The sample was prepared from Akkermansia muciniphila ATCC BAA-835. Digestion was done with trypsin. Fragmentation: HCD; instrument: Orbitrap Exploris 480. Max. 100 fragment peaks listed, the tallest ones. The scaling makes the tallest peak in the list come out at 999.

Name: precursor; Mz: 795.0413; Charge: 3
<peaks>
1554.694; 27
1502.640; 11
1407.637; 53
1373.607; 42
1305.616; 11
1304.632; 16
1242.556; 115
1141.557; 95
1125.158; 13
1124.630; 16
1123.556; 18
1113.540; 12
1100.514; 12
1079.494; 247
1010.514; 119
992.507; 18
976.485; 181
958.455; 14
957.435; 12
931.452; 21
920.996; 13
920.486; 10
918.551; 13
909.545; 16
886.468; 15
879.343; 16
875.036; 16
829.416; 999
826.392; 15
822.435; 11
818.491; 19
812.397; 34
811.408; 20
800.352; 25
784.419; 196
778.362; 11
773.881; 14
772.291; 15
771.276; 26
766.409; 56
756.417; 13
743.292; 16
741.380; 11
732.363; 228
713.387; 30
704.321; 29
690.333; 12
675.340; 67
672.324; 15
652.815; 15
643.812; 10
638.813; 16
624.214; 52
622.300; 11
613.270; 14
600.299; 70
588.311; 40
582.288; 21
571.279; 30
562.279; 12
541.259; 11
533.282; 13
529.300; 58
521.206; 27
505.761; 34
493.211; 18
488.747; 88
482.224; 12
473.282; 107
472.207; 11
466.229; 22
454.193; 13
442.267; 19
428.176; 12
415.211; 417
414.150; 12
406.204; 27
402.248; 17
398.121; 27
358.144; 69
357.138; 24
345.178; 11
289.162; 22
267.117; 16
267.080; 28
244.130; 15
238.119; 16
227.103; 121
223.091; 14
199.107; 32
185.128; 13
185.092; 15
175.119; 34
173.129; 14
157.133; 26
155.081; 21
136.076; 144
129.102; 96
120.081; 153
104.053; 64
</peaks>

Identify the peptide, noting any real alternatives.
ALKESPSAPEMYCFPGSDAINR (prob. 99%)

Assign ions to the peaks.
829.416 (y8+); 415.211 (y8++); 1079.494 (y10+); 732.363 (y7+); 784.419 (b8+); 976.485 (y9+); 120.081 (F immonium); 136.076 (Y immonium); 227.103 (internal-PE); 1010.514 (b10+); 1242.556 (y11+); 473.282 (y4+); 1141.557 (b11+); 488.747 (y9++); 358.144 (internal-PEM); 675.340 (y6+); 104.053 (M immonium); 529.300 (b5+); 766.409 (b8-H2O+); 1407.637 (b13+); 624.214 (internal-PEMYC); 1373.607 (y12+); 588.311 (y5+); 505.761 (b10++); 175.119 (y1+); 812.397 (y8-NH3+); 199.107 (internal-PE-CO); 571.279 (b11++); 713.387 (b7+); 704.321 (b13++); 267.080 (internal-YC); 406.204 (y8-H2O++); 521.206 (internal-PEMY); 1554.694 (b14+); 398.121 (internal-MYC); 157.133 (a2+); 800.352 (y14++); 357.138 (internal-PGSD); 289.162 (y2+); 155.081 (internal-PG); 811.408 (y8-H2O+); 442.267 (b4+); 992.507 (b10-H2O+); 1123.556 (b11-H2O+); 402.248 (y3+); 1304.632 (b12+); 185.092 (internal-SP); 652.815 (b12++); 613.270 (y11-NH3++); 185.128 (b2+); 482.224 (internal-PSAPE); 428.176 (internal-PGSDA); 414.150 (internal-YCF); 562.279 (b11-H2O++); 345.178 (internal-KES); 541.259 (internal-PGSDAI); 1502.640 (y13+); 643.812 (b12-H2O++)

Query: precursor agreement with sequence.
Since the calculated m/z is 795.0401, the error works out to +1.5 ppm.

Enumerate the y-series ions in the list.
y1, y2, y3, y4, y5, y6, y7, y8, y9, y10, y11, y12, y13 and y14.